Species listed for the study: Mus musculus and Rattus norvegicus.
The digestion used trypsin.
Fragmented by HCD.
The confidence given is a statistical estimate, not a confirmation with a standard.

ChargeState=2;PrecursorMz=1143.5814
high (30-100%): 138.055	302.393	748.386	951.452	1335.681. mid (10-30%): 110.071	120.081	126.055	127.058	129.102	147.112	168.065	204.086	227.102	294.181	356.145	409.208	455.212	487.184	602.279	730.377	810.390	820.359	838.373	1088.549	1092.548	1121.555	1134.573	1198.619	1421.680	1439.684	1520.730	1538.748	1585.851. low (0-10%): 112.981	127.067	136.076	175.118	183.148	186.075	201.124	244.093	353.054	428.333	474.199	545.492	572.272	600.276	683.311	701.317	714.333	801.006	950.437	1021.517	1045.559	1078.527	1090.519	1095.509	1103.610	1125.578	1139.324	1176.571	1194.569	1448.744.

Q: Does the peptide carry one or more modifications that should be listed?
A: No, there is none to report.

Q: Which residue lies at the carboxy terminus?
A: The residue is lysine (K).

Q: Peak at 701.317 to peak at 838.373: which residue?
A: A residue mass of 137.059, that of histidine (H), matches the observed gap of 137.056.

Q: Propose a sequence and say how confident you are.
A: PEEMLTHIGSVASSVPLEDFK
ID confidence: 90%

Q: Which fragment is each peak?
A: [(748.39, "y6"), (1335.68, "y13"), (951.45, "b8"), (838.37, "b7"), (294.18, "y2"), (455.21, "internal-PLED"), (1538.75, "b15"), (129.10, "y1-H2O"), (1520.73, "b15-H2O"), (409.21, "y3"), (1134.57, "p-H2O++"), (356.15, "b3"), (110.07, "Imm-H"), (820.36, "b7-H2O"), (810.39, "a7"), (487.18, "b4"), (1421.68, "b14-H2O"), (1092.55, "y10"), (227.10, "b2"), (1439.68, "b14"), (602.28, "internal-PLEDF"), (120.08, "Imm-F"), (147.11, "y1"), (730.38, "y6-H2O"), (1095.51, "b10"), (1448.74, "y14"), (1021.52, "y9"), (600.28, "b5"), (683.31, "b6-H2O"), (701.32, "b6"), (1176.57, "b11-H2O"), (1194.57, "b11"), (572.27, "a5")]

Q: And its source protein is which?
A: 2-oxoglutarate dehydrogenase-like, mitochondrial (Ogdhl, E9Q7L0, Mus musculus), residues 616 to 636.